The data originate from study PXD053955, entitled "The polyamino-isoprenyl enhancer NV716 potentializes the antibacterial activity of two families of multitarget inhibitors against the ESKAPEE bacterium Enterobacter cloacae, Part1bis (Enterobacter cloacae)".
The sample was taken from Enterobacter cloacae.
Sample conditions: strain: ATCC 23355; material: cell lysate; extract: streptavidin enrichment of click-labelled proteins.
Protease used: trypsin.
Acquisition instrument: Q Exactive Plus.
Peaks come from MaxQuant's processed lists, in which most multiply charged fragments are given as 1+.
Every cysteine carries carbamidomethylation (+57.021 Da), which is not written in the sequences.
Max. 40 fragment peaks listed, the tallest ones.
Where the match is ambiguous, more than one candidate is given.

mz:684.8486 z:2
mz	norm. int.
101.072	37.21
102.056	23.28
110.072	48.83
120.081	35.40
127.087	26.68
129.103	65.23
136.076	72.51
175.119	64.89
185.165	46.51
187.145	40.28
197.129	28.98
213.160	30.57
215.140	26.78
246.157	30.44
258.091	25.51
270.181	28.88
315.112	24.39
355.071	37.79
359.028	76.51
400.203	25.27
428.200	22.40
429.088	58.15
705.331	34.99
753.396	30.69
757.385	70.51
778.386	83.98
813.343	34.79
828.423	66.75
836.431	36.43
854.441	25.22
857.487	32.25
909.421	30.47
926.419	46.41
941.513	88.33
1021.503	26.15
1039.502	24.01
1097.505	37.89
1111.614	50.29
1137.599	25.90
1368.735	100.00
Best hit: PCGILAPVEADAR
Probability correct: 0.99
Modified residues: only the fixed ones; Mass error: -3.0 ppm; Explained intensity: 29%; Bonds covered: 7 of 12; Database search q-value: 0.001; Organism: Enterobacter cloacae
Annotated peaks: 941.513: y(9), 757.385: y(7), 828.423: y(8), 175.119: y(1), 1111.614: y(11), 246.157: y(2), 258.091: b(2), 400.203: a(4), 315.112: b(3), 102.056: E immonium, 428.200: b(4)